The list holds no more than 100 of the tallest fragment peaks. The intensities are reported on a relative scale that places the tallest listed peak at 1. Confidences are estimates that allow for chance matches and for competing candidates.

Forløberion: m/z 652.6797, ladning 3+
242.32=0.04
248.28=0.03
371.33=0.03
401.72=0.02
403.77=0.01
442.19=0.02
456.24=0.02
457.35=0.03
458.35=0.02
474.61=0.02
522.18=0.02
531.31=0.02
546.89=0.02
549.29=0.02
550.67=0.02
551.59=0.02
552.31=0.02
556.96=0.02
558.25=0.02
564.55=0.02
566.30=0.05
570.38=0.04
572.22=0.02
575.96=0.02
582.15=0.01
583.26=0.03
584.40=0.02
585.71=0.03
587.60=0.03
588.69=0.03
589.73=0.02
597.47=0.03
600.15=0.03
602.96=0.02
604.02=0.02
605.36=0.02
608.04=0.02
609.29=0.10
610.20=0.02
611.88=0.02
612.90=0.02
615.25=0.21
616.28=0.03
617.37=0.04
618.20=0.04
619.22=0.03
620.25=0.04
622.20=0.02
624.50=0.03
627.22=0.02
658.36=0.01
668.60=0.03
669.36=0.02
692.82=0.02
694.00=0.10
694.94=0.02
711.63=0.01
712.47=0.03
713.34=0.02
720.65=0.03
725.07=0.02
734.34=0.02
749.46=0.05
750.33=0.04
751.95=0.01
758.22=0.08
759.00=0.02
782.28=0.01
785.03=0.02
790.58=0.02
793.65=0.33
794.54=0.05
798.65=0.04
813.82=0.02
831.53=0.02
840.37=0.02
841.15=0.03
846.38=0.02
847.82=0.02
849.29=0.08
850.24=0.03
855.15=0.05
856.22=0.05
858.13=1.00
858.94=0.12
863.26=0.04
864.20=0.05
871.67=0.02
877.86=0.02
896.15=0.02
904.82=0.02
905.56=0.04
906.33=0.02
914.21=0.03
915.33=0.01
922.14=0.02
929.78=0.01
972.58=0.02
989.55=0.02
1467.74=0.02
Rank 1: LKEAQAC[Carbamidomethyl]IEANRNPITK (99%)
Modified residues: carbamidomethylation on C7 | Monoisotopic mass: 1955.0258 Da | Intensity explained: 53% | Cleavages seen: 8 of 16 | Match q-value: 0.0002 | Precursor neutral mass: 1955.017 Da
Peak annotations: b2 = 242.32; y2 = 248.28; b3 = 371.33; b5-H2O = 552.31; b5 = 570.38; y16-H2O+++ = 609.29; b11++ or y16+++ = 615.25; b6-NH3 = 624.50; y12++ = 694.00; y13++ = 758.22; y14++ = 793.65; b14++ = 798.65; y15-H2O++ = 849.29; b15++ = 855.15; y15++ = 858.13; b16++ = 905.56; y16++ = 922.14

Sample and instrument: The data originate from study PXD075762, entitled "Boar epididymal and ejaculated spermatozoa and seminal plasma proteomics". Species sampled: Sus scrofa domesticus. Sample details: strain: Pietrain; material: ejaculated spermatozoa; health: mature fertile; fraction: gel band 3; extract: SDS extraction, SDS-PAGE in-gel tryptic digest. The protease used was trypsin. Spectra were recorded on LTQ Orbitrap Velos using CID fragmentation. Fragment tolerance: 0.5 m/z.